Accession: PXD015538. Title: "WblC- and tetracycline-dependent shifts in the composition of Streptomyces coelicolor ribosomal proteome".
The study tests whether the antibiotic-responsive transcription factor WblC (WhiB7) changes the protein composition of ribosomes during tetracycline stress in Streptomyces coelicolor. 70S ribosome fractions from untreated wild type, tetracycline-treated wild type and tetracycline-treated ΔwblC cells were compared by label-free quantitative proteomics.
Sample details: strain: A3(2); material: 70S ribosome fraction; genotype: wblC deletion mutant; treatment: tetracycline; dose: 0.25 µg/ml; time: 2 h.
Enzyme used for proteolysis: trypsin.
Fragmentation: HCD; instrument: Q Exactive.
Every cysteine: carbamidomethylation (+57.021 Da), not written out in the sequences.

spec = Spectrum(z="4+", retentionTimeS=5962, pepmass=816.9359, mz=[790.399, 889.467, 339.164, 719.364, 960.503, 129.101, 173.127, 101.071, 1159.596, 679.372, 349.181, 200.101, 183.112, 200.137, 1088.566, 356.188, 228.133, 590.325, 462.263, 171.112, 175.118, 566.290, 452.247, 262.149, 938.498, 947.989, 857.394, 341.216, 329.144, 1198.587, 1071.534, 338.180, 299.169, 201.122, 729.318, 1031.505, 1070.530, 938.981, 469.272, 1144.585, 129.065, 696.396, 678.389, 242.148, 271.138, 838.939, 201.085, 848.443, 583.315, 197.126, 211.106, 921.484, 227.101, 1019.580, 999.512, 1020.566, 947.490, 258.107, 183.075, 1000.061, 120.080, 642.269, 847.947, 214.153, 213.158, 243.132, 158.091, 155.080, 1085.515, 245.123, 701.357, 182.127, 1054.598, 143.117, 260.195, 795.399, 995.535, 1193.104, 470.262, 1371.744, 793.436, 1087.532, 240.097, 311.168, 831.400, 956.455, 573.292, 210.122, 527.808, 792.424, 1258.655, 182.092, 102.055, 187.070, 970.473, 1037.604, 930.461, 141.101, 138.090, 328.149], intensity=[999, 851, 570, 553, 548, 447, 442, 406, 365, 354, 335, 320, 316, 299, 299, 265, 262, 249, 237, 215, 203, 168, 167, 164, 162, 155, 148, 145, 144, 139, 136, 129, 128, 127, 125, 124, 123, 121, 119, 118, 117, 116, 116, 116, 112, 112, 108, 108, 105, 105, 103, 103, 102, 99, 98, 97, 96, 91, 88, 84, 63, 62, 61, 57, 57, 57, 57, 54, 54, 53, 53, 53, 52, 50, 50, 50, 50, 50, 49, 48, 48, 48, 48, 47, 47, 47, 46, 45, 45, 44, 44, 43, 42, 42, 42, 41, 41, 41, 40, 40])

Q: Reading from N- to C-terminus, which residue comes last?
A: Arginine, symbol R.

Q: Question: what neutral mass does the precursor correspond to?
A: 3263.714 Da [(m/z − 1.00728) × 4].

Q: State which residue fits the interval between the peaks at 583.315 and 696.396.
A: A residue mass of 113.084, that of leucine or isoleucine (L/I), matches the observed gap of 113.081.

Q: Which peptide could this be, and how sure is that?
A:
1. QVQLNILEVKSPETDAQLVAQAVAEQLSSR, 99%

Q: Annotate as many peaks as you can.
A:
y7: 790.40
y8: 889.47
b3-NH3: 339.16
y6: 719.36
y9: 960.50
internal LS-CO: 173.13
a1: 101.07
y11: 1159.60
b6-NH3: 679.37
y3: 349.18
internal AQ: 200.10
internal LS-H2O: 183.11
a2: 200.14
y10: 1088.57
b3: 356.19
b2: 228.13
y5: 590.33
y4: 462.26
internal VA: 171.11
y1: 175.12
b5-NH3: 566.29
b4-NH3: 452.25
y2: 262.15
b17²⁺+i: 947.99
internal VQL: 341.22
internal AEQ: 329.14
y10-NH3: 1071.53
b3-H2O: 338.18
internal VAQ: 299.17
internal LS: 201.12
b17-NH3²⁺: 938.98
b4: 469.27
b6: 696.40
b6-H2O: 678.39
internal QL: 242.15
internal AQA: 271.14
b15-H2O²⁺: 838.94
internal AE: 201.09
b15²⁺+i: 848.44
b5: 583.32
b2-NH3: 211.11
internal PE: 227.10
b9-H2O: 1019.58
b9-NH3: 1020.57
b17²⁺: 947.49
internal EQ: 258.11
internal AE-H2O: 183.08
internal PETDAQ: 642.27
b15²⁺: 847.95
internal QL-CO: 214.15
internal LV: 213.16
internal LE: 243.13
y1-NH3: 158.09
y2-NH3: 245.12
y6-H2O: 701.36
internal VA-CO: 143.12
y13: 1371.74
internal EQ-H2O: 240.10
y5-NH3: 573.29
b2-H2O: 210.12
y12: 1258.66
imm E: 102.06
internal DA: 187.07
internal PET: 328.15

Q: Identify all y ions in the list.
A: y1, y2, y3, y4, y5, y6, y7, y8, y9, y10, y11, y12 and y13.

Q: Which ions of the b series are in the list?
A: b2, b3, b4, b5, b6, b15 and b17.

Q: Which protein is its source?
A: Small ribosomal subunit protein uS3 (rpsC, Q9L0D4), residues 97 to 126.